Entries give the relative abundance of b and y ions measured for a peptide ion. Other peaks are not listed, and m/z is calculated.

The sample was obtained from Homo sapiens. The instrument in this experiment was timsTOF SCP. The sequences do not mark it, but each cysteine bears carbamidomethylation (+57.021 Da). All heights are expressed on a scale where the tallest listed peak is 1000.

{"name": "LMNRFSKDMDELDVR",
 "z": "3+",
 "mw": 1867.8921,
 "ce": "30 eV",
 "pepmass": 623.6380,
 "mass": [798.363,740.850,274.187,389.214,684.308,619.786,877.471,502.298,631.341,746.368,749.376],
 "y": [1000,898,797,594,540,487,390,369,326,294,198],
 "label": ["b13++","b12++","y2+","y3+","b11++","b10++","b7+","y4+","y5+","y6+","b6+"]}

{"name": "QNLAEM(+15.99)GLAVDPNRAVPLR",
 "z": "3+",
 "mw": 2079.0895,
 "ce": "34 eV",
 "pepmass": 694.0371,
 "mass": [604.349,356.193,461.783,519.296,919.501,568.830,660.891,556.273,689.402,762.919,427.230,862.959,555.361,922.558,976.523,703.308,385.256,827.441],
 "y": [1000,848,746,602,469,449,406,387,375,367,332,316,297,297,270,246,234,199],
 "label": ["y11++","b3+","y8++","y9++","y17++","y10++","y12++","b5+","y13++","y14++","b4+","y16++","y5+","y8+","y18++","b6+","y3+","y15++"]}

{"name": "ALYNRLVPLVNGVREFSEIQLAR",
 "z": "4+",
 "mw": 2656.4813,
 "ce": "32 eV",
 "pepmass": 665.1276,
 "mass": [702.883,415.748,570.350,731.420,963.526,705.417,729.425,309.672,830.488,487.299,618.336,914.507,809.439],
 "y": [1000,540,502,490,465,423,344,340,257,232,208,149,91],
 "label": ["y12++","b7++","b10++","b6+","y8+","b13++","y6+","b5++","b7+","y4+","b5+","y16++","y14++"]}

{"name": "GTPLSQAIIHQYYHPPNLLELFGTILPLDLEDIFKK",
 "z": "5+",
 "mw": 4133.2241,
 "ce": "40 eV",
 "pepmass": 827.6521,
 "mass": [655.349,772.950,609.342,535.360,650.387,1007.541,768.425,1309.690,1217.678,779.430,801.461,422.276,1330.762,1443.846,881.509,1120.625,892.514],
 "y": [1000,946,822,644,636,582,542,527,520,488,488,442,326,264,256,240,194],
 "label": ["b12++","y13++","y10++","y4+","y5+","y8+","b8+","b12+","y10+","y6+","y14++","y3+","y11+","y12+","b9+","y9+","y7+"]}

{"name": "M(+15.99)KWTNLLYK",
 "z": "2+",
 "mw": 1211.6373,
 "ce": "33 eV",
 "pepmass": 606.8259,
 "mass": [790.392,310.176,462.217,276.138,751.435,423.260,563.265,650.387,677.308,937.514,536.344,903.476,1066.539,1065.609],
 "y": [1000,893,732,661,637,583,583,536,464,405,393,381,292,54],
 "label": ["b6+","y2+","b3+","b2+","y6+","y3+","b4+","y5+","b5+","y7+","y4+","b7+","b8+","y8+"]}

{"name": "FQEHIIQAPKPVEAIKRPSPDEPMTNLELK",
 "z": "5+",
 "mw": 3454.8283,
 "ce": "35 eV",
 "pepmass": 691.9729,
 "mass": [260.197,276.134,473.257,813.911,359.211,616.366,484.253,851.470,694.888,877.959,768.404,389.239,717.414,502.324,945.507,967.500,655.320,848.455,405.177,542.236],
 "y": [1000,954,930,907,775,768,736,690,651,651,644,636,604,512,512,434,364,364,357,186],
 "label": ["y2+","b2+","y8++","y14++","y6++","y5+","b8++","b15++","b12++","y15++","b6+","y3+","y6+","y4+","y8+","b8+","b5+","y7+","b3+","b4+"]}

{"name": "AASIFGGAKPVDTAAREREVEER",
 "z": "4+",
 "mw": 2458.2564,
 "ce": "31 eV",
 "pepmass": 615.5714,
 "mass": [409.212,673.345,828.919,230.114,892.966,803.441,304.162,985.506,587.302,661.315],
 "y": [1000,936,904,856,816,744,624,592,584,304],
 "label": ["y6++","y11++","y14++","b3+","y15++","b9+","y2+","y18++","y9++","y5+"]}

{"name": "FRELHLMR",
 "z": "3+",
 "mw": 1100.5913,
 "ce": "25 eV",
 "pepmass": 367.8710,
 "mass": [546.303,342.185,419.243,433.219,669.386,306.159,556.302,683.362],
 "y": [1000,637,451,440,425,409,228,176],
 "label": ["b4+","b5++","y3+","b3+","y5+","y2+","y4+","b5+"]}

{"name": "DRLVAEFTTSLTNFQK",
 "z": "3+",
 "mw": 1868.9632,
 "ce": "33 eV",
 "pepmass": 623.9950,
 "mass": [342.687,484.288,517.269,536.283,275.171,416.222,555.325,637.330,938.494,831.436,932.484,750.414,1120.563,422.240,837.446,684.367,1033.531,1039.542],
 "y": [1000,915,876,876,845,706,690,636,628,620,620,589,582,535,473,442,326,171],
 "label": ["b6++","b4+","b9++","y4+","y2+","b7++","b5+","y5+","y8+","b7+","b8+","y6+","b10+","y3+","y7+","b6+","b9+","y9+"]}

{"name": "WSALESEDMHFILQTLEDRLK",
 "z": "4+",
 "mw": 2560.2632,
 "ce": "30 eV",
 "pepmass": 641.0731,
 "mass": [614.867,688.401,773.452,531.325,988.001,756.930,660.367,274.119,1052.523,874.499,1109.065,416.298,1002.558,918.384],
 "y": [1000,857,774,684,684,677,602,586,556,481,459,428,414,361],
 "label": ["y10++","y11++","y6+","y4+","y16++","y12++","y5+","b2+","y17++","y7+","y18++","y3+","y8+","b8+"]}

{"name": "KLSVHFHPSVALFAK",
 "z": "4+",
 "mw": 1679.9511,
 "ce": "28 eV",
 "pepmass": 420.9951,
 "mass": [416.750,425.240,478.302,627.343,832.493,517.283,946.526,365.218,712.414,473.767,849.473,735.440,648.408,565.346,549.340],
 "y": [1000,745,658,603,554,543,500,397,380,364,332,315,277,174,49],
 "label": ["y8++","b7++","y4+","y11++","y8+","b9++","b8+","y3+","b6+","b8++","b7+","y7+","y6+","b5+","y5+"]}